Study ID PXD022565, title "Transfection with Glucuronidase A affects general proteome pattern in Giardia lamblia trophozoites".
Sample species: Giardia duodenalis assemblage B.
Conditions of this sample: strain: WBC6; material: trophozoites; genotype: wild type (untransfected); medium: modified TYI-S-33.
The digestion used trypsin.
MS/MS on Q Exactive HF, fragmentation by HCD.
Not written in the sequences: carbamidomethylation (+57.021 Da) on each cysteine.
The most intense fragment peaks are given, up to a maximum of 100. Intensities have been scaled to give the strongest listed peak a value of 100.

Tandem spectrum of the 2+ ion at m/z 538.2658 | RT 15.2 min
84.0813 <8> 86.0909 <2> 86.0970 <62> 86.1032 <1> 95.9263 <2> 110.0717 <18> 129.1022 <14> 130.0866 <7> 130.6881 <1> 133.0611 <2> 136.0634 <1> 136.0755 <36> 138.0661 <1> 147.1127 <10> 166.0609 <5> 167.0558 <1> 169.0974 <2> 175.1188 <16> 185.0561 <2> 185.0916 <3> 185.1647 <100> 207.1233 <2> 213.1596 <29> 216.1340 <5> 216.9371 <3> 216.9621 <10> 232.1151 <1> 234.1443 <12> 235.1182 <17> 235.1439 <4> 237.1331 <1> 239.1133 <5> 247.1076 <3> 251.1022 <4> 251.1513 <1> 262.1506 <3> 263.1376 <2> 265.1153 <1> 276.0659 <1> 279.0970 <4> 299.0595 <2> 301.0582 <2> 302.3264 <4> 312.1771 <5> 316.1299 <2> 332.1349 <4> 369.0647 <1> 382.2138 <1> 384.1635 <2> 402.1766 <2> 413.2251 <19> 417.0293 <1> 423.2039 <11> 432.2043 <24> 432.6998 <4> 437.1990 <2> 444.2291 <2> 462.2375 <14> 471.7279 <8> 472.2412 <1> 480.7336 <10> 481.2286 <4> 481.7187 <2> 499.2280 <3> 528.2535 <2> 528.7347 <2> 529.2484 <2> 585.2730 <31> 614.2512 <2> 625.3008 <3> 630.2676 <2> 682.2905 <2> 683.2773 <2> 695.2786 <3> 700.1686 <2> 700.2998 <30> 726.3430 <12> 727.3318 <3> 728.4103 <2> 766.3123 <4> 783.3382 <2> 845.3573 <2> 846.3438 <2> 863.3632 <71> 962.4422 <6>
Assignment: LVYDGDTHR (fairly confident)
Chemical formula: C46H70N14O16
Monoisotopic mass: 1074.5094 Da
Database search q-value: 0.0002
Neutral mass: 1074.517 Da
Order not fixed by the main ion series: none
Annotation: 185.1647 (a2) | 863.3632 (y7) | 86.0970 (imm. L/I) | 136.0755 (imm. Y) | 585.2730 (y5) | 700.2998 (y6) | 213.1596 (b2) | 413.2251 (y3) | 110.0717 (imm. H) | 175.1188 (y1) | 239.1133 (internal TH) | 312.1771 (y2) | 235.1439 (internal VY-28) | 279.0970 (internal YD) | 251.1022 (internal YD-28) | 682.2905 (y6-18) | 481.7187 (y8^2+) | 845.3573 (y7-18) | 528.2535 (y4) | 846.3438 (y7-17) | 683.2773 (y6-17) | 263.1376 (internal VY)